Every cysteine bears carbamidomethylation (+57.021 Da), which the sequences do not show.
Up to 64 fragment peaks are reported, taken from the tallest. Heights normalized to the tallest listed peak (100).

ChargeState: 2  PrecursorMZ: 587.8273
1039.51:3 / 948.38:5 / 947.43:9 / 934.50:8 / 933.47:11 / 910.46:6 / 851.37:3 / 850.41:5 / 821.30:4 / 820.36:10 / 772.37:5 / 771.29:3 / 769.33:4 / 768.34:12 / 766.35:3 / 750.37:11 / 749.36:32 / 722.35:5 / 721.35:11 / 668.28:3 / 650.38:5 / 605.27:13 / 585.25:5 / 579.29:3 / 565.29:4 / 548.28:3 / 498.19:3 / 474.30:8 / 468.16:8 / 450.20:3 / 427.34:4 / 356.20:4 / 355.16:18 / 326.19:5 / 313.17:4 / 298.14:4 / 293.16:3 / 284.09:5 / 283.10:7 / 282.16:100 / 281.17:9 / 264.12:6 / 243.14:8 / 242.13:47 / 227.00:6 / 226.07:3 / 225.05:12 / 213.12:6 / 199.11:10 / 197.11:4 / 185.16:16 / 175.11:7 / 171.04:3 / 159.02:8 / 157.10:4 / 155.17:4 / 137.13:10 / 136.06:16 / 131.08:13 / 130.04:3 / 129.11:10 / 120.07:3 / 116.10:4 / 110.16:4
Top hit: LQLAPSPADPR(+10) (confidence 0.99)
Modifications: a heavy SILAC label on R11 | Calculated mass: 1173.6381 Da | Bonds covered: 7 of 10 | Source protein: tRNA endonuclease ANKZF1 (ANKZF1, Q9H8Y5) | Protein positions: 512-522 | Organism: Homo sapiens | Residues the ladder does not order: L1-Q2, P5-S6, A8-D9
Fragment assignments: y2 (282.16) | b2 (242.13) | y7 (749.36) | b3 (355.16) | y1 (185.16) | b2-NH3 (225.05) | y9 (933.47) | y7 M+1 (750.37) | y8 (820.36) | y4 (468.16) | y9 M+1 (934.50) | y2-H2O (264.12) | y8 M+1 (821.30) | b3 M+1 (356.20) | y5 (565.29) | y5-NH3 (548.28) | y4-H2O (450.20)

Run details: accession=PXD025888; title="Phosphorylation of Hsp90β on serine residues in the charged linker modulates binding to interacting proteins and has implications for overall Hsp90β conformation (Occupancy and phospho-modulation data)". Species sampled: Homo sapiens. Acquisition was done on Orbitrap Fusion. Fragment m/z values are accurate only to about 0.5.